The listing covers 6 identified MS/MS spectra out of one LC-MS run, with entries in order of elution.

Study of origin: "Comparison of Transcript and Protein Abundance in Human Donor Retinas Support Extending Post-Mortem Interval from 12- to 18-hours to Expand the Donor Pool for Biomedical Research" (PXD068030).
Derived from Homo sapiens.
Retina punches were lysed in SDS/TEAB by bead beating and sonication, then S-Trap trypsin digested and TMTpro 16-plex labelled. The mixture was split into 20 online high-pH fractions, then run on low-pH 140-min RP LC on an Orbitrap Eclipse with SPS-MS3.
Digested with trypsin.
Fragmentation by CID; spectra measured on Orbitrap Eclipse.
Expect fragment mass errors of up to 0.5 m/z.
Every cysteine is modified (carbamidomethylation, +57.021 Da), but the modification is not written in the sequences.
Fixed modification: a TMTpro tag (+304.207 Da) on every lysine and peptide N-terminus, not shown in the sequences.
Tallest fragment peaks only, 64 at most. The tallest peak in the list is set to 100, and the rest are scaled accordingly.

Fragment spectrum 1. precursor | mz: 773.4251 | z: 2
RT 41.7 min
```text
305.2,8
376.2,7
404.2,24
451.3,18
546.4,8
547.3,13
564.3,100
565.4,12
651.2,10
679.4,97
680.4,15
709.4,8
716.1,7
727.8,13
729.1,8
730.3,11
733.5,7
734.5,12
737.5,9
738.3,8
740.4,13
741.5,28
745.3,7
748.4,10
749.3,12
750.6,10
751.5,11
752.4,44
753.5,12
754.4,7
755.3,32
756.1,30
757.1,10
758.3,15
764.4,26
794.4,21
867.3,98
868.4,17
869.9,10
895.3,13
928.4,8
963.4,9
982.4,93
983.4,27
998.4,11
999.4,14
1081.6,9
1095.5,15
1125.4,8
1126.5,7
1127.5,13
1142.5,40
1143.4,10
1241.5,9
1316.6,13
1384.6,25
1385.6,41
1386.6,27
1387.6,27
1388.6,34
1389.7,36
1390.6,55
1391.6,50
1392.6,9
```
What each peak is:
- 451.3: y1
- 564.3: y2
- 679.4: y3
- 794.4: y4
- 895.3: y5
- 1142.5: y7
- 404.2: b1
- 651.2: b3
- 752.4: b4
- 867.3: b5
- 1095.5: b7
- 547.3: y2-NH3
- 1125.4: y7-NH3
- 376.2: a1
- 982.4: b6 or y6
- 764.4: prec-H2O++
- 565.4: y2 isotope
- 680.4: y3 isotope
- 753.5: b4 isotope
- 868.4: b5 isotope
- 1126.5: y7-NH3 isotope
- 1143.4: y7 isotope
Best candidate: VCSTN[Deamidated]DLK, probability 98%
Modified residues: deamidation on N5
Share of listed intensity explained: 50%
Bonds covered: 6 of 7
From protein: Poly [ADP-ribose] polymerase 1 (PARP1, P09874)
Neutral mass: 1544.836 Da
Stretches of unproven order: C2-S3

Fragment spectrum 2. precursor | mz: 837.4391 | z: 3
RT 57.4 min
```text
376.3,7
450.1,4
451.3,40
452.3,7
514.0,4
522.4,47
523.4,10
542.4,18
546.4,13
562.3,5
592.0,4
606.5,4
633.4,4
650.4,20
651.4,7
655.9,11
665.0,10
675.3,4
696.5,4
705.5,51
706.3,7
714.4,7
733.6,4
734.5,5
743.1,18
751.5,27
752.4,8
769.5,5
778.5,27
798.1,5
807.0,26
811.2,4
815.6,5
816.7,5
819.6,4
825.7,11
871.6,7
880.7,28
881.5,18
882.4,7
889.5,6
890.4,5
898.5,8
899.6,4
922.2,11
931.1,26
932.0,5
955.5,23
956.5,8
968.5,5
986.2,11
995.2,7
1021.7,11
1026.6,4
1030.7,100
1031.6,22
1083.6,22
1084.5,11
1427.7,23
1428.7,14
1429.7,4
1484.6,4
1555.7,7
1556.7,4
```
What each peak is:
- 451.3: y1
- 522.4: y2
- 650.4: y3
- 751.5: y4
- 898.5: y5
- 955.5: y6
- 1026.6: y7
- 514.0: y7++
- 1083.6: y8
- 542.4: y8++
- 592.0: y9++
- 815.6: y14++
- 546.4: b3
- 968.5: b7
- 665.0: b11++
- 1427.7: b12
- 714.4: b12++
- 1484.6: b13
- 743.1: b13++
- 1555.7: b14
- 778.5: b14++
- 880.7: b16++
- 931.1: b17++
- 995.2: b18++
- 1030.7: b19++
- 655.9: b11-H2O++
- 705.5: b12-H2O++
- 769.5: b14-H2O++
- 922.2: b17-H2O++
- 986.2: b18-H2O++
- 1021.7: b19-H2O++
- 452.3: y1 isotope
- 523.4: y2 isotope
- 651.4: y3 isotope
- 752.4: y4 isotope
- 899.6: y5 isotope
- 956.5: y6 isotope
- 1084.5: y8 isotope
- 1428.7: b12 isotope
- 1556.7: b14 isotope
Best candidate: AAVN[Deamidated]GYSGSDTVGAGFTQAK, probability 95%
Modified residues: deamidation on N4
Share of listed intensity explained: 79%
Bonds covered: 12 of 19
From protein: Heat shock 70 kDa protein 12A (HSPA12A, O43301)
Neutral mass: 2509.295 Da
Stretches of unproven order: A1-V3, N4-Y6, G8-T11

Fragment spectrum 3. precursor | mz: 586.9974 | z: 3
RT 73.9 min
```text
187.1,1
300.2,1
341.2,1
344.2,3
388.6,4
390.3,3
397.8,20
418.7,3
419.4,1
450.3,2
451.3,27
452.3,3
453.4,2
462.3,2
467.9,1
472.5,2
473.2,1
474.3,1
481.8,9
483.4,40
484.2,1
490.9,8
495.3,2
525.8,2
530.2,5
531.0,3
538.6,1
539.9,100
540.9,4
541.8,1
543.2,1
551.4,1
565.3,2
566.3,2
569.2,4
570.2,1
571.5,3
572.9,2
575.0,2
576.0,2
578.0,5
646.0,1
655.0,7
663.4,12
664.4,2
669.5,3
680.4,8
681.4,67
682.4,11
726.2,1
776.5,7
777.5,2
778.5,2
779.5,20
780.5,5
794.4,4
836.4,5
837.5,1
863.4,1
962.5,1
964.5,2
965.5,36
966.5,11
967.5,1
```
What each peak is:
- 451.3: y1
- 566.3: y2
- 681.4: y3
- 794.4: y4
- 397.8: y4++
- 490.9: y6++
- 680.4: b3
- 779.5: b4
- 836.4: b5
- 965.5: b6
- 483.4: b6++
- 539.9: b7++
- 655.0: b9++
- 776.5: y4-H2O
- 481.8: y6-H2O++
- 390.3: a1
- 452.3: y1 isotope
- 682.4: y3 isotope
- 777.5: y4-H2O isotope
- 780.5: b4 isotope
- 837.5: b5 isotope
- 966.5: b6 isotope
Best candidate: IDFVGELN[Deamidated]DK, probability 98%
Modified residues: deamidation on N8
Share of listed intensity explained: 81%
Bonds covered: 7 of 9
Neutral mass: 1757.970 Da
Stretches of unproven order: I1-F3

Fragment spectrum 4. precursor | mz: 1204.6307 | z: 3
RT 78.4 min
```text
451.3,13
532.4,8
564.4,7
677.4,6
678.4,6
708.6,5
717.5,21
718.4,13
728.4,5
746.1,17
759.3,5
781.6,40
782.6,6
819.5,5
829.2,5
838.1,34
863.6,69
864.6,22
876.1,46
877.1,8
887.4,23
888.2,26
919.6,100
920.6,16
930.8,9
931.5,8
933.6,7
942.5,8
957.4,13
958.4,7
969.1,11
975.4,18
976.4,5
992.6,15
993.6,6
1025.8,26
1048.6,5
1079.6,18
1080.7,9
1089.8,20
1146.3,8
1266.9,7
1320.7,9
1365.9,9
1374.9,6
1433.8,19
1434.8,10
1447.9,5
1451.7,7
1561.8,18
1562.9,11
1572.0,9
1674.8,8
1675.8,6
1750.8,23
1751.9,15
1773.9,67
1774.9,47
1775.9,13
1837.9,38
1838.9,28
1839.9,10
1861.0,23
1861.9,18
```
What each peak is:
- 451.3: y1
- 564.4: y2
- 863.6: y5
- 992.6: y6
- 1079.6: y7
- 1750.8: y13
- 876.1: y13++
- 1837.9: y14
- 919.6: y14++
- 969.1: y15++
- 1025.8: y16++
- 1089.8: y18++
- 1146.3: y19++
- 532.4: b2
- 819.5: b5
- 933.6: b6
- 1048.6: b7
- 1320.7: b10
- 1433.8: b11
- 717.5: b11++
- 746.1: b12++
- 1561.8: b13
- 781.6: b13++
- 1674.8: b14
- 838.1: b14++
- 1773.9: b15
- 887.4: b15++
- 1861.0: b16
- 930.8: b16++
- 1266.9: b22++
- 1374.9: b24++
- 829.2: b14-H2O++
- 1365.9: b24-H2O++
- 1572.0: b28-H2O++
- 864.6: y5 isotope
- 993.6: y6 isotope
- 1080.7: y7 isotope
- 1434.8: b11 isotope
- 1562.9: b13 isotope
- 1675.8: b14 isotope
- 1751.9: y13 isotope
- 1774.9: b15 isotope
- 1838.9: y14 isotope
- 1861.9: b16 isotope
Best candidate: QVSVTNDGSQLGALVSPECGDLSEPTTLK with an M+1 precursor, probability 99%
Modified residues: only the fixed ones
Share of listed intensity explained: 83%
Bonds covered: 16 of 28
From protein: IQ motif and SEC7 domain-containing protein 1 (IQSEC1, Q6DN90)
Neutral mass: 3610.870 Da (M+1 peak)
Stretches of unproven order: Q1-V2, S3-T5, G8-Q10, P17-L22, P25-T27

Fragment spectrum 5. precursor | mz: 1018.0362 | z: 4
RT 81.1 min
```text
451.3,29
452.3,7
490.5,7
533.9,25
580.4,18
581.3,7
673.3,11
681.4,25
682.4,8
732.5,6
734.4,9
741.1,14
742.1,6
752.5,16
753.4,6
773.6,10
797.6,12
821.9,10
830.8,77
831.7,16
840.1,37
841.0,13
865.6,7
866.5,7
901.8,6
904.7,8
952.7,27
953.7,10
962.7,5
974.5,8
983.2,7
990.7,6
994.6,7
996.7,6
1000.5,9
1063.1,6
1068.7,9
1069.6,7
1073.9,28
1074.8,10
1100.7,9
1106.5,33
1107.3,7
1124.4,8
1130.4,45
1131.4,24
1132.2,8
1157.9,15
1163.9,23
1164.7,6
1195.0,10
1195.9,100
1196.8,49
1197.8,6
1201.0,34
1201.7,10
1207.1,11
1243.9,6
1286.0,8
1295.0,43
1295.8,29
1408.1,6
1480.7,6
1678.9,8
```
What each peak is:
- 451.3: y1
- 580.4: y2
- 681.4: y3
- 752.5: y4
- 865.6: y5
- 994.6: y6
- 1480.7: y10
- 741.1: y10++
- 1678.9: y12
- 840.1: y12++
- 904.7: y13++
- 490.5: b3++
- 533.9: b4++
- 773.6: b9++
- 830.8: b10++
- 952.7: b12++
- 1073.9: b14++
- 1195.9: b16++
- 1295.0: b18++
- 734.4: y4-H2O
- 962.7: b3-NH3
- 1286.0: b18-H2O++
- 452.3: y1 isotope
- 581.3: y2 isotope
- 682.4: y3 isotope
- 753.4: y4 isotope
Best candidate: KLESPPPSTNPFLEDEPTPEMEELATEK with an M+1 precursor, probability 95%
Modified residues: only the fixed ones
Share of listed intensity explained: 52%
Bonds covered: 15 of 27
From protein: Vacuolar protein sorting-associated protein 53 homolog (VPS53, Q5VIR6)
Neutral mass: 4068.116 Da (M+1 peak)
Stretches of unproven order: K1-E3, P5-T9, P11-F12, L13-E14, P17-T18, P19-E22

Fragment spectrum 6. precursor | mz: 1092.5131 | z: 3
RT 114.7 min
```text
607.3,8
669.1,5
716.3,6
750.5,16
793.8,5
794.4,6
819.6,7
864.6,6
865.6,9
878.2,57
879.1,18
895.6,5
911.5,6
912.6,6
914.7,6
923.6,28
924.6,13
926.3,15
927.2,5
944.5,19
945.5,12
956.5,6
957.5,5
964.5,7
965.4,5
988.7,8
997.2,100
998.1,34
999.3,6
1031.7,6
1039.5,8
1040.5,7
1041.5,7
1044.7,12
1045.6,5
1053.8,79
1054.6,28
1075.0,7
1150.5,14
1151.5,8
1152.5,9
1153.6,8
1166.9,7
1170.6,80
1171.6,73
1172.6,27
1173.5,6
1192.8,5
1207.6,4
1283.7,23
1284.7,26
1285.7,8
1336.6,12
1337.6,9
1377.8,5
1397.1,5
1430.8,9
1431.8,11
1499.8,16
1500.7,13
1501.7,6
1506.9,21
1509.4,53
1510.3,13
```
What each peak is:
- 716.3: y7
- 944.5: y9
- 1170.6: y11
- 1283.7: y12
- 1430.8: y13
- 964.5: b6
- 1150.5: b7
- 1207.6: b8
- 1336.6: b9
- 750.5: b10++
- 923.6: b13++
- 997.2: b14++
- 1053.8: b15++
- 1152.5: y11-H2O
- 1044.7: b15-H2O++
- 1499.8: b10 or b24-H2O++
- 945.5: y9 isotope
- 1151.5: b7 isotope
- 1171.6: y11 isotope
- 1337.6: b9 isotope
Best candidate: VDSDDQWGEYSCVFLPEPMGTANIQL, probability 90%
Modified residues: only the fixed ones
Share of listed intensity explained: 51%
Bonds covered: 10 of 25
From protein: Basigin (BSG, P35613)
Neutral mass: 3274.517 Da
Peptide ends: one end was not made by the enzyme
Stretches of unproven order: V1-Q6, S11-V13, P16-E17, P18-M19, G20-L26